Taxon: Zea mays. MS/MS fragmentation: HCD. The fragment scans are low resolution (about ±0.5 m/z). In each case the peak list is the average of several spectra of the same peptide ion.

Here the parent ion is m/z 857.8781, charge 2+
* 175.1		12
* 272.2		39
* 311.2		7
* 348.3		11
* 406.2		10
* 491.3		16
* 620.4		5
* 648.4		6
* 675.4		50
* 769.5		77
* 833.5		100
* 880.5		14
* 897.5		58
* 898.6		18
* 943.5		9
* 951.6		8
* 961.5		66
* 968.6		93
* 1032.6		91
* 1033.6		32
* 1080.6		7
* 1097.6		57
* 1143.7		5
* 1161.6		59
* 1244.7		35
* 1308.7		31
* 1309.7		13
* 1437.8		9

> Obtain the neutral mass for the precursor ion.
Mass (neutral) 1713.742 Da, computed as (m/z − 1.00728) × 2.

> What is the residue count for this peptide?
It contains 15 residues.

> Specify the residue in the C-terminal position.
Residue: arginine (R).

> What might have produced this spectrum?
YNEFEAQSAANM[Oxidation]APR 0.99

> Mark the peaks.
175.1 y1; 272.2 y2; 675.4 y6; 833.5 y8; 943.5 y9-18; 951.6 b8-18; 961.5 y9; 1032.6 y10; 1033.6 y10 M+1; 1143.7 y11-18; 1161.6 y11; 1308.7 y12; 1309.7 y12 M+1; 1437.8 y13

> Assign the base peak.
Ion y8 is the peak at m/z 833.5: the last 8 residues (SAANMAPR), charge 1+.

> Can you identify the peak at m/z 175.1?
Peak m/z 175.1 -> y1: the last residue (R), charge 1+.

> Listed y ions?
y1, y2, y6, y8, y9, y10, y11, y12 and y13.